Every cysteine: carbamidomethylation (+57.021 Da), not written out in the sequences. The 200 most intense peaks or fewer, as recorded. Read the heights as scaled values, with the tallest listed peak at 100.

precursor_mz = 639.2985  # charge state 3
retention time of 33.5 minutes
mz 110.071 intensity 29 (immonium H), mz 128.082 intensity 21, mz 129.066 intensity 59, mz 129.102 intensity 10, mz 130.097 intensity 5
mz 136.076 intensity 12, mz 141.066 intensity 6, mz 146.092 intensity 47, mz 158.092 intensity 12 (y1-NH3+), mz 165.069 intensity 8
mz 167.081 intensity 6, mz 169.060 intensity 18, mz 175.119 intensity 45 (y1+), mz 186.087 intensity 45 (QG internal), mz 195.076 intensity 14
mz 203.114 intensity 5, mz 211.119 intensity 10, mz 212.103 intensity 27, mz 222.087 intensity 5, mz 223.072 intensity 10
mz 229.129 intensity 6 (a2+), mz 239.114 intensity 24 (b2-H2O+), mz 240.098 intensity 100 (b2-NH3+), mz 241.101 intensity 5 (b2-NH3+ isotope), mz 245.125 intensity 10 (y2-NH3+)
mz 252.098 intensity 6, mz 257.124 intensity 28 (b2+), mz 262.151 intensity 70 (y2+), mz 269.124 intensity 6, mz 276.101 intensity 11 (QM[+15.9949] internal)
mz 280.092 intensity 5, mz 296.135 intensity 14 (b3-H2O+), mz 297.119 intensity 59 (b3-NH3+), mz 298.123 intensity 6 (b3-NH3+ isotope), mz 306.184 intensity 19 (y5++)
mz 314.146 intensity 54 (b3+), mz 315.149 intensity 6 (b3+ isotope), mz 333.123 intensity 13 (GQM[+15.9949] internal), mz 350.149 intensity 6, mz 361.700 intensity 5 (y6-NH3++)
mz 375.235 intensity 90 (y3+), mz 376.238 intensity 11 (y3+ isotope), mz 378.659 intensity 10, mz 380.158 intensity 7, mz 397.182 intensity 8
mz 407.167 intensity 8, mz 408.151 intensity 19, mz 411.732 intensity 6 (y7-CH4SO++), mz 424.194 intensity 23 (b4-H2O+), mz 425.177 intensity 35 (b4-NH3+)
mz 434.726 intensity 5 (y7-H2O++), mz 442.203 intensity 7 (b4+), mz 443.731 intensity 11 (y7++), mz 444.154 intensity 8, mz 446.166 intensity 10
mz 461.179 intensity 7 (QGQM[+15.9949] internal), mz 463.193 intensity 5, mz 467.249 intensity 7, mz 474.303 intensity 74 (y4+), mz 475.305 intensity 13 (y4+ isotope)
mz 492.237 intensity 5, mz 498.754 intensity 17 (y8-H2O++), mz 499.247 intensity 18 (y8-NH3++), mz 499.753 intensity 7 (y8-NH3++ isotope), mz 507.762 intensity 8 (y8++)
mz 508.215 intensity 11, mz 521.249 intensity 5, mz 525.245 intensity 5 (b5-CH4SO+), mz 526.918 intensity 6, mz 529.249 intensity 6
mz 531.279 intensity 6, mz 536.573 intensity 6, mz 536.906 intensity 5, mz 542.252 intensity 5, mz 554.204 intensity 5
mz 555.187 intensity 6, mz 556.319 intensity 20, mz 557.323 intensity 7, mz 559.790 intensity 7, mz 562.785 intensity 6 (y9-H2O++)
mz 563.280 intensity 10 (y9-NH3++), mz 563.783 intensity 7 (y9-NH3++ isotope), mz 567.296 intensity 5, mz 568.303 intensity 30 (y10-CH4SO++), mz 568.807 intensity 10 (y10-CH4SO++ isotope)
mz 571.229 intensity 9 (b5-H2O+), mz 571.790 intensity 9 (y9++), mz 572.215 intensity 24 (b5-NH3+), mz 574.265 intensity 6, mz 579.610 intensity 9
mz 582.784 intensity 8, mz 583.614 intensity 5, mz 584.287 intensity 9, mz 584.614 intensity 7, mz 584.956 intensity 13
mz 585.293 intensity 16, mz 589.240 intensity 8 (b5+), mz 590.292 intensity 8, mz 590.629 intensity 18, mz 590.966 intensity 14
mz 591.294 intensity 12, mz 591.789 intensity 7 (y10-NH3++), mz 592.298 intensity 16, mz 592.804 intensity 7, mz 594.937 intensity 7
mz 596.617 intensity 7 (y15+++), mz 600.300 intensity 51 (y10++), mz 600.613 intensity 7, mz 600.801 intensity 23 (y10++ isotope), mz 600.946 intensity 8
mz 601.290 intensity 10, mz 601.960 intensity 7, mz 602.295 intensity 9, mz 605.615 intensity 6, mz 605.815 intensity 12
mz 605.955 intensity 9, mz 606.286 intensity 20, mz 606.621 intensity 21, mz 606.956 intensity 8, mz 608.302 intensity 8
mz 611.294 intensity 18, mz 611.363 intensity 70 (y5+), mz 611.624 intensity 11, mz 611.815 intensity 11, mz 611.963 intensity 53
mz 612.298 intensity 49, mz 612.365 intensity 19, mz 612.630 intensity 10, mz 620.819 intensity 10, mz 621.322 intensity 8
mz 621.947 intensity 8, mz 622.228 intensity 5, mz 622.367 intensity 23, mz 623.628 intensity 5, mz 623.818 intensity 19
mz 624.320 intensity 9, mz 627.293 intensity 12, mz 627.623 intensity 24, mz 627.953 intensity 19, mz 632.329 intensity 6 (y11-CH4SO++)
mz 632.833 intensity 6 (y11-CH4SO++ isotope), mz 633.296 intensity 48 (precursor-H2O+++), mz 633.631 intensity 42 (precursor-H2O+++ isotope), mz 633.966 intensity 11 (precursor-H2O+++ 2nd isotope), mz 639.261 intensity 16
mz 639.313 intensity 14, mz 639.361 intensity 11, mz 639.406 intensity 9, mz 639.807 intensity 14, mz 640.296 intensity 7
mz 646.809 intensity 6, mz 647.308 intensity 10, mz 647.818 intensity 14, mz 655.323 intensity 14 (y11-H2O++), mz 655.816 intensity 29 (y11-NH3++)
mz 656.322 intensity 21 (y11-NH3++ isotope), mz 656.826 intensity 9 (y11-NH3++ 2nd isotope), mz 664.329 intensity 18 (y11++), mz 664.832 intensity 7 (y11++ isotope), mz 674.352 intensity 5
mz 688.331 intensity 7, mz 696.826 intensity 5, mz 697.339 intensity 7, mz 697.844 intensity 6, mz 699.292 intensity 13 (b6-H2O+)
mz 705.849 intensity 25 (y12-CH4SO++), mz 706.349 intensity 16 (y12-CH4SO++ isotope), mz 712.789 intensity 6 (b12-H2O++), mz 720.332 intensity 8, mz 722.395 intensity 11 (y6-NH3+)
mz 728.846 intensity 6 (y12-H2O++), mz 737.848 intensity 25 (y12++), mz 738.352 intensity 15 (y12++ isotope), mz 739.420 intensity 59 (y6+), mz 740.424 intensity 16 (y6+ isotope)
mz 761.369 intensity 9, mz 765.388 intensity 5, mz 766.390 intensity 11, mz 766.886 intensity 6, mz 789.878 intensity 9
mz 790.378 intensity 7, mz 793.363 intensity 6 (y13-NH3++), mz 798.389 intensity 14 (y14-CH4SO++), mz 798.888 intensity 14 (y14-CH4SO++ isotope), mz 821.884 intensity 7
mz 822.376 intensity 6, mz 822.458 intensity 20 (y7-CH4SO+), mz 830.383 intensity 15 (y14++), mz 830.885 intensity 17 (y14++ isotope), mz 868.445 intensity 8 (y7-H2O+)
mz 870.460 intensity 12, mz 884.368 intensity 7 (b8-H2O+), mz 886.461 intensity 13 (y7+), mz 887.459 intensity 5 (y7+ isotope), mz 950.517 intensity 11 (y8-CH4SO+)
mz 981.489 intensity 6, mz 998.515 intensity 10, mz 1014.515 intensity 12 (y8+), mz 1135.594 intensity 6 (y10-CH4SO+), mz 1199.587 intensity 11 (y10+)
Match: QQGQM[+15.9949]QGQQM[+15.9949]QHVISR
Certainty: 99%
Modifications: oxidation on M5 and oxidation on M10
Mass error: -2.7 ppm
Backbone bonds with an ion: 15 of 15
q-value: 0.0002
Residues the ladder does not order: none

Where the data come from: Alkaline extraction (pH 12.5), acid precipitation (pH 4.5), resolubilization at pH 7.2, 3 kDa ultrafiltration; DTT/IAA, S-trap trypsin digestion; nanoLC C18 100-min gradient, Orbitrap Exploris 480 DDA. The sample: organism: Brassica napus; material: rapeseed protein isolate; extract: alkaline extraction, acid precipitation, soluble at pH 7.2, ultrafiltration 3 kDa. Enzyme used for proteolysis: trypsin. Data were collected with HCD fragmentation on Orbitrap Exploris 480.